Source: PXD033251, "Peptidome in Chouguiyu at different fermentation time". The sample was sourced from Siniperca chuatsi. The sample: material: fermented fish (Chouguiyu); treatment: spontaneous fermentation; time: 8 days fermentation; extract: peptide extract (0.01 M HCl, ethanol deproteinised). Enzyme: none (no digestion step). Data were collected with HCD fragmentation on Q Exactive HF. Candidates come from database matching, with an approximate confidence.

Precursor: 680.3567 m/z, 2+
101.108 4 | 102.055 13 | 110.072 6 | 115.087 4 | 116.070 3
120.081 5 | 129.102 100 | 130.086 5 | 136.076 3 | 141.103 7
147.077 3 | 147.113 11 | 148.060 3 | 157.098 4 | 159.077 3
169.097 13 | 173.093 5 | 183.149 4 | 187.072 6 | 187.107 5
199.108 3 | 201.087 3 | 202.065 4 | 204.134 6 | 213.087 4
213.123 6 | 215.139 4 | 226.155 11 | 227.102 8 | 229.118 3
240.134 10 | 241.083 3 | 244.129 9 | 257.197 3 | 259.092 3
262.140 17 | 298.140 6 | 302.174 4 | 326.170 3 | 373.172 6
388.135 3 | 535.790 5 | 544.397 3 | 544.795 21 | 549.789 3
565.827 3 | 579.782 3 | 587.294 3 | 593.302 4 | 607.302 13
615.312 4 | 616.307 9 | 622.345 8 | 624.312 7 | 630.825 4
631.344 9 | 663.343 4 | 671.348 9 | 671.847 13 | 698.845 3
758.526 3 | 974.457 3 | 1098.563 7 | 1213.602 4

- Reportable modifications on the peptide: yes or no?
  No, none to report.

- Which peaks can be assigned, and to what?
  147.113 y1 +K
262.140 y2 +D
544.795 y8++
630.825 y10++ +GD
157.098 b2 +VG
1098.563 b9
549.789 b9++
1213.602 b10 +D
607.302 b10++
130.086 y1-NH3
373.172 y3-H2O
535.790 y8-H2O++
593.302 y9-H2O++
129.102 a2
244.129 a3
671.348 precursor-H2O++
671.847 precursor-NH3++
101.108 immonium K
102.055 immonium E

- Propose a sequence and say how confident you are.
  {"VGDWRKNIEDK": 0.99}

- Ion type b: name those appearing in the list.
  b2, b9 and b10.

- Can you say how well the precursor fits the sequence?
  Error +3.4 ppm vs. calculated m/z 680.3544.